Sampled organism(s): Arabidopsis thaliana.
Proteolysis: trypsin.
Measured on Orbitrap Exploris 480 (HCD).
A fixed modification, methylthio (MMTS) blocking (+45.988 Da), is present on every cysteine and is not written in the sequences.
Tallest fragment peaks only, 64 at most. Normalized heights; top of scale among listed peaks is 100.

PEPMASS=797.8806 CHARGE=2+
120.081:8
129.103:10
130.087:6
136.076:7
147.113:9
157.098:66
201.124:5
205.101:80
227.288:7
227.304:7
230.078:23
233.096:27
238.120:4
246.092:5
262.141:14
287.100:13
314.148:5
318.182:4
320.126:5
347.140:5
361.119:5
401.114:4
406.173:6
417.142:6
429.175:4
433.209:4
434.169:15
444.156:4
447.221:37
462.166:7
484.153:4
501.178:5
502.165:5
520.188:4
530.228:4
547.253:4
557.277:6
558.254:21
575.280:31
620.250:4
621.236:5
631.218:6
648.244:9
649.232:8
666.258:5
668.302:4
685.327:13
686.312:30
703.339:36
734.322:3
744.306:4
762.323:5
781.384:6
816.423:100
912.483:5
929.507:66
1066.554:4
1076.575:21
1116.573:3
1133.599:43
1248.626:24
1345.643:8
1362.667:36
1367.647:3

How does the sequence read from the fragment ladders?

A neutral mass of 1593.747 Da follows from the precursor at m/z 797.8806 with charge 2+.

y series, reading in from the C-terminus, initial value water plus a proton (19.018):
y1 147.113: +128.095 = K
y2 262.141: +115.028 = D
y4 447.221: +185.080 = a gap that could be A + N, or G + Q
y5 575.280: +128.059 = Q
y6 703.339: +128.059 = Q
y7 816.423: +113.084 = L/I
y8 929.507: +113.084 = L/I
y9 1076.575: +147.068 = F
y10 1133.599: +57.024 = G
y11 1248.626: +115.027 = D
y12 1362.667: +114.041 = N
Last y -> MH+ (whole peptide): 232.09 = a gap that could be M + T

b ladder, starting at 1.007 for a proton, read from the N-terminus:
b2 233.096: +232.089 = a gap that could be M + T
b3 347.140: +114.044 = N
b4 462.166: +115.026 = D
b6 666.258: +204.092 = a gap that could be F + G

So far the sequence reads (232.089 Da)NDGFLLQQ(185.080 Da)DK, with masses in place of the unread parts. Read L as L or I.

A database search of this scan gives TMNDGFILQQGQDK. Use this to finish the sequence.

232.089 = TM (calculated 232.088)
185.080 = GQ (calculated 185.080)
The peptide's calculated mass is 1593.746 Da.

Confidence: 99%
Matched peaks: y1 (147.11); y2 (262.14); y4 (447.22); y5 (575.28); y6 (703.34); y7 (816.42); y8 (929.51); y9 (1076.58); y10 (1133.60); y11 (1248.63); y12 (1362.67); b2 (233.10); b3 (347.14); b4 (462.17); b6 (666.26); y1-H2O (129.10); y1-NH3 (130.09); y5-NH3 (558.25); y6-H2O (685.33); y6-NH3 (686.31); y8-NH3 (912.48); y10-NH3 (1116.57); y12-NH3 (1345.64); b4-H2O (444.16); b5-H2O (501.18); b5-NH3 (502.17); b6-H2O (648.24); b6-NH3 (649.23); a2 (205.10); a4 (434.17); internal-ND (230.08); internal-MN (246.09); internal-NDG (287.10); internal-QQG (314.15); internal-GFI (318.18); internal-DGF (320.13); internal-MND (361.12); internal-QGQD (429.18); internal-DGFI (433.21); Imm-F (120.08)